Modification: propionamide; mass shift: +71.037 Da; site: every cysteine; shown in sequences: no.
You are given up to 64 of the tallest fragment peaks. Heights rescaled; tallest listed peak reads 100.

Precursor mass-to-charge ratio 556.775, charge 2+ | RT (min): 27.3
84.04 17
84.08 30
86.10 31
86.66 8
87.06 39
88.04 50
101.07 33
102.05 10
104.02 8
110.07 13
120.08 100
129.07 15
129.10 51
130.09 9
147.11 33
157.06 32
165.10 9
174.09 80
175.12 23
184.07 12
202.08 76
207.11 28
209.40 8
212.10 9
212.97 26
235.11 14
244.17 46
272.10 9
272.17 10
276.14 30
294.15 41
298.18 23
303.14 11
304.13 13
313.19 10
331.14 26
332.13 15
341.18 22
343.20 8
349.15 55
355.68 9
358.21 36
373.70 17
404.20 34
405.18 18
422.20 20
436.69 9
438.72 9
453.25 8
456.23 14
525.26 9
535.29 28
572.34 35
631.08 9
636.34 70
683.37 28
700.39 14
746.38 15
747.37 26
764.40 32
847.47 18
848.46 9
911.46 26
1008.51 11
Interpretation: NSFQTLQM[+15.9949]K
Confidence in the match: confident
Other possibilities: none
Elemental formula: C47H77N13O16S
Calculated monoisotopic mass: 1111.5332 Da
Bonds covered: 7 of 8
From protein: Amine oxidase (AOC1, Q3MHQ1)
Position in protein: 530-538
Organism: Bos taurus
Annotation: y(1) 147.11 | y(2) 294.15 | y(3) 422.20 | y(4) 535.29 | y(5) 636.34 | y(6) 764.40 | y(7) 911.46 | y(7) 2+ 456.23 | b(2) 202.08 | b(3) 349.15 | y(1)-H2O 129.10 | y(1)-NH3 130.09 | y(2)-H2O 276.14 | y(3)-CH4SO 358.21 | y(3)-H2O 404.20 | y(3)-NH3 405.18 | y(5)-CH4SO 572.34 | y(6)-H2O 746.38 | y(6)-NH3 747.37 | y(6)-H2O 2+ 373.70 | y(7)-CH4SO 847.47 | b(2)-H2O 184.07 | b(3)-H2O 331.14 | b(3)-NH3 332.13 | a(1) 87.06 | a(2) 174.09 | int. SF-CO 207.11 | int. SF 235.11 | int. QTL 343.20 | imm(Q-NH3) 84.04 | imm(K-NH3) 84.08 | imm(L/I) 86.10 | imm(Q) 101.07 | imm(F) 120.08

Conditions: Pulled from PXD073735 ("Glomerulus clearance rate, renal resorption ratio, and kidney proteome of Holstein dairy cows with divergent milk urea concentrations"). The analysed material came from Bos taurus. Sample details: strain: German Holstein; material: kidney cortex and medulla; medium: total mixed ration, 15% crude protein. Enzyme used for proteolysis: trypsin. Instrument | Q Exactive HF.